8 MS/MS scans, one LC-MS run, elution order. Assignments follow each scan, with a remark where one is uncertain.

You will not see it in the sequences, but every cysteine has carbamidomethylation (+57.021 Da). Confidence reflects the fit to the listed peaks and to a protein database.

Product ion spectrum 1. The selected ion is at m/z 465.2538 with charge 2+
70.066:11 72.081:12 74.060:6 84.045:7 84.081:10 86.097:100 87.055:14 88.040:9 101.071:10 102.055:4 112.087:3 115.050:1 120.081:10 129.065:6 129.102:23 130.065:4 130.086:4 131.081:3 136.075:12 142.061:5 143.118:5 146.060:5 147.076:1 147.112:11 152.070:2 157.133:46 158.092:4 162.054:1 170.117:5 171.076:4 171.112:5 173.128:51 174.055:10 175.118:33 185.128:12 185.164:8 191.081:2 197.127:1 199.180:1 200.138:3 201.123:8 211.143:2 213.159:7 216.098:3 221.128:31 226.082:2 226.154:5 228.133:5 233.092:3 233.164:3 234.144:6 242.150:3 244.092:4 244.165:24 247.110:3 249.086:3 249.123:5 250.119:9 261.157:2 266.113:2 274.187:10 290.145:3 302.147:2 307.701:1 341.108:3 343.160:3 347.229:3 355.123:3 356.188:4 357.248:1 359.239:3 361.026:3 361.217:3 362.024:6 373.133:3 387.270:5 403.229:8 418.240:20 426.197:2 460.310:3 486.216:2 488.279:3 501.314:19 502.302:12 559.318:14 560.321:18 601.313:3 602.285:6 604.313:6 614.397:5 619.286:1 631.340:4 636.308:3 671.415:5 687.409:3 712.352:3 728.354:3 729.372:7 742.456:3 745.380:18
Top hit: AINEVLDR
Probability: 0.90
Other candidates: none
PTMs: none | Matched intensity: 36% | Order not fixed by the main ion series: A1-I2
Fragment annotation: 175.12 y1, 290.15 y2, 403.23 y3, 502.30 y4, 631.34 y5, 745.38 y6, 185.13 b2, 158.09 y1-NH3, 728.35 y6-NH3, 157.13 a2, 343.16 int(NEV), 72.08 immonium V, 84.05 immonium E-H2O, 86.10 immonium L/I, 87.06 immonium N, 88.04 immonium D, 102.06 immonium E, 112.09 immonium R-NH3

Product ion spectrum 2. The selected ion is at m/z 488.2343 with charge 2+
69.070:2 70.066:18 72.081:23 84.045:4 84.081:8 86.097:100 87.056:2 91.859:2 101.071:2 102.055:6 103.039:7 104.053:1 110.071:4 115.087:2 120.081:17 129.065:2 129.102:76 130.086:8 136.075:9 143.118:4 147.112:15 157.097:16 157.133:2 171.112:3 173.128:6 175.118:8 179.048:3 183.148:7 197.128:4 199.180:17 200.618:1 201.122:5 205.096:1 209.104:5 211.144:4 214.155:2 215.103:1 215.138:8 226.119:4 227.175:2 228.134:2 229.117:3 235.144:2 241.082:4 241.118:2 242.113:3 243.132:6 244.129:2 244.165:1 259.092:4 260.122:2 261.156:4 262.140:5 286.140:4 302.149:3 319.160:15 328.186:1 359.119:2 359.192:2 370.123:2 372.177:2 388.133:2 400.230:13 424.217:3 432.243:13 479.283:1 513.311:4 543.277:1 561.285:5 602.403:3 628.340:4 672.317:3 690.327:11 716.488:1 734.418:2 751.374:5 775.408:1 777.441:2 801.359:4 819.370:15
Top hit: REEWAER
Probability: 0.75
Other candidates: something unlisted (0.25)
Fragment annotation: 175.12 y1, 561.29 y4, 690.33 y5, 819.37 y6, 672.32 b5, 801.36 b6, 543.28 y4-H2O, 84.05 immonium E-H2O, 102.06 immonium E

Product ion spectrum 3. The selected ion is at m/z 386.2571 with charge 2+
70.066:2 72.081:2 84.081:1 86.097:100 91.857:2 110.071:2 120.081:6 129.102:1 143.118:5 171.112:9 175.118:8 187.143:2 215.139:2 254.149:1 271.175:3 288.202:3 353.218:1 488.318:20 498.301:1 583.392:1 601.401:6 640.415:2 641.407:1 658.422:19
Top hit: LGLTVIR
Probability: 0.90
Other candidates: none
PTMs: none | Matched intensity: 91% | Order not fixed by the main ion series: T4-V5
Fragment annotation: 175.12 y1, 288.20 y2, 488.32 y4, 601.40 y5, 658.42 y6, 171.11 b2, 271.18 y2-NH3, 583.39 y5-H2O, 640.42 y6-H2O, 143.12 a2, 187.14 int(LT-CO), 215.14 int(LT), 72.08 immonium V, 86.10 immonium L/I

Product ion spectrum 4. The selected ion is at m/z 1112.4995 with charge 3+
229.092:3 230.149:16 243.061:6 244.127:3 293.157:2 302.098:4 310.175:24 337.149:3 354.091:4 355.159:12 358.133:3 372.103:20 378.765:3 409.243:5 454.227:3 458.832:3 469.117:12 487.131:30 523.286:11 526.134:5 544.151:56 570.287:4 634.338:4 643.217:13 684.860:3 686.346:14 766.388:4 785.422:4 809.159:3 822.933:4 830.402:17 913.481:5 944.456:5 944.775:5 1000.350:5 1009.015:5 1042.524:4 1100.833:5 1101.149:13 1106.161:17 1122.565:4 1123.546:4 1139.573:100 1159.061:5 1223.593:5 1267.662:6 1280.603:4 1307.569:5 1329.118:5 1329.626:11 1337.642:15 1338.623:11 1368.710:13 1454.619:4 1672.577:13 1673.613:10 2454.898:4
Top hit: unidentified

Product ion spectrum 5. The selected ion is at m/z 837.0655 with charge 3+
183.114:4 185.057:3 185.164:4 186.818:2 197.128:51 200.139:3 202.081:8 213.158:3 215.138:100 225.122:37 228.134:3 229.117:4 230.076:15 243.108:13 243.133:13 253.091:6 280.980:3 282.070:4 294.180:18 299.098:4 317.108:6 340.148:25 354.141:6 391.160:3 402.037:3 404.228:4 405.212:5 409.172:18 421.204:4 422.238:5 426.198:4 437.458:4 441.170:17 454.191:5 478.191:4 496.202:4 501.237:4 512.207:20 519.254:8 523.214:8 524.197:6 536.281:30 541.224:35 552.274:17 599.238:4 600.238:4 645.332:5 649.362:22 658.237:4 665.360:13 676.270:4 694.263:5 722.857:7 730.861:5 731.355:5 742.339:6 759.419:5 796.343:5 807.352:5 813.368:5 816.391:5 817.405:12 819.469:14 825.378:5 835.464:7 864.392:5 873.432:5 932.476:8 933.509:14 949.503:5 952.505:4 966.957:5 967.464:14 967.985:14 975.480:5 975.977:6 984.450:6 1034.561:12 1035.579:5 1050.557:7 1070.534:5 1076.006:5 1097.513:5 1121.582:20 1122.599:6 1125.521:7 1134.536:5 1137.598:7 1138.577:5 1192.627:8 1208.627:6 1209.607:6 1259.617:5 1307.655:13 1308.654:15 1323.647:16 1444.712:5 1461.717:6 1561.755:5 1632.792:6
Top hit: no reliable match

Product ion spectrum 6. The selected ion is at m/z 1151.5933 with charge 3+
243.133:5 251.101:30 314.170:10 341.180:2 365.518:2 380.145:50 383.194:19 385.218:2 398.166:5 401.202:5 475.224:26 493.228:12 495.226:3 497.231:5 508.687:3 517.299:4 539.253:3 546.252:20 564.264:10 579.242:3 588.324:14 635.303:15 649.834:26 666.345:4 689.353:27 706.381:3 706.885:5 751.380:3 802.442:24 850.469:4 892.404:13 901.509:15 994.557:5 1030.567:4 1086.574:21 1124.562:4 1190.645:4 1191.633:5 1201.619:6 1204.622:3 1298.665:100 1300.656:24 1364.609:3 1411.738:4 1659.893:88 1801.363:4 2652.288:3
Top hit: no peptide assigned

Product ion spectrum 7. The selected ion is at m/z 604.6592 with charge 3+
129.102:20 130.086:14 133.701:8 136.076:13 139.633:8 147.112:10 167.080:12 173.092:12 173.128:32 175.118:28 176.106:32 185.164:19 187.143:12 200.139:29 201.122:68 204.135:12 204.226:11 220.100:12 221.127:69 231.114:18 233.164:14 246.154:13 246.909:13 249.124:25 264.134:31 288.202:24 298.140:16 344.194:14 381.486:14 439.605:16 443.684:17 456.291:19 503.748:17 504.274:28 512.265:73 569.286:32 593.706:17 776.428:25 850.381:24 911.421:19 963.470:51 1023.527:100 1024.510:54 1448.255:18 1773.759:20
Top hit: FTISLLNPDGHISELR
Probability: 0.90
Other candidates: none
PTMs: none | Matched intensity: 38% | Order not fixed by the main ion series: F1-T2, I3-L6, P8-I12, S13-E14
Fragment annotation: 175.12 y1, 288.20 y2, 504.27 y4, 1023.53 y9, 512.27 y9++, 569.29 y10++, 249.12 b2, 503.75 y9-NH3++, 231.11 b2-H2O, 344.19 b3-H2O, 221.13 a2

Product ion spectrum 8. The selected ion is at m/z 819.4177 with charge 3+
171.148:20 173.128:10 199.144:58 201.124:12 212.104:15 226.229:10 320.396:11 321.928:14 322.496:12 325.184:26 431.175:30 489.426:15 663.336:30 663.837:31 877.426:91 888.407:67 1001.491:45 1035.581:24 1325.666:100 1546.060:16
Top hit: no reliable match

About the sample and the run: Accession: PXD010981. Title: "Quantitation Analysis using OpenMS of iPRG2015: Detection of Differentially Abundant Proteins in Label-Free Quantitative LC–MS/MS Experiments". Organism: Saccharomyces cerevisiae. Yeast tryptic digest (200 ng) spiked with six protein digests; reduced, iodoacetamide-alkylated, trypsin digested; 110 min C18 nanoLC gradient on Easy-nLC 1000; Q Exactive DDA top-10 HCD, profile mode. Proteins were subjected to digestion with trypsin. Mass spectrometer Q Exactive, fragmentation HCD.